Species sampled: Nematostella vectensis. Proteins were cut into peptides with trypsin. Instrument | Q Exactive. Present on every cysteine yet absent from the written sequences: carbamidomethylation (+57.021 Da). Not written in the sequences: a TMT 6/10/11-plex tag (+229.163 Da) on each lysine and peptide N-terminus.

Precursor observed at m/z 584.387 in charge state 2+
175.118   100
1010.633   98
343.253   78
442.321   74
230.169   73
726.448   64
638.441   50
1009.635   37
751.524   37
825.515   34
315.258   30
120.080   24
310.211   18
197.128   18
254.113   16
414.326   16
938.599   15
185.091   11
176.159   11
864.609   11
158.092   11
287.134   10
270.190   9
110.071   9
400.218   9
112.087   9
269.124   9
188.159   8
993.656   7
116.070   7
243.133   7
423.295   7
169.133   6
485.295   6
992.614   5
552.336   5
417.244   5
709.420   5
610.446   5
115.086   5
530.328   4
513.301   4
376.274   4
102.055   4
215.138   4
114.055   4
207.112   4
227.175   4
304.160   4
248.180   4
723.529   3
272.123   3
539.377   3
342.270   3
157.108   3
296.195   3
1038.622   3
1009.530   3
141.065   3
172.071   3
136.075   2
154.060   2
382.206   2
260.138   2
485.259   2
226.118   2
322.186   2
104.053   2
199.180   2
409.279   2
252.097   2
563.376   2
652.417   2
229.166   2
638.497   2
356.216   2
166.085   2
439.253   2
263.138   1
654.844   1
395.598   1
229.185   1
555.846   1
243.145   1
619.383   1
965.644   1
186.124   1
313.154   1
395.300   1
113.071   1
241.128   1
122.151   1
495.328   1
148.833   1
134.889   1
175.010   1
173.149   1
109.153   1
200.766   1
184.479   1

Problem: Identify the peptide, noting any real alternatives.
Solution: LVPVILER [99%]

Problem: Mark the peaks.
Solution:
y1	175.118
b1	343.253
b2	442.321
intact tag	230.169
y6	726.448
b4	638.441
b5	751.524
y7	825.515
a1	315.258
int PVI	310.211
int VP	197.128
a2	414.326
b6	864.609
y1-17	158.092
y2-17	287.134
y3-17	400.218
R-17 immonium	112.087
b7	993.656
int LE	243.133
int PVIL	423.295
int VP-28	169.133
int PVILE	552.336
y3	417.244
y6-17	709.420
a4	610.446
y4	530.328
y4-17	513.301
E immonium	102.055
int LE-28	215.138
int IL	227.175
y2	304.160
a5	723.529
b3	539.377
y1-18	157.108
int VPV	296.195
int IL-28	199.180
int VPVI	409.279
int ILE	356.216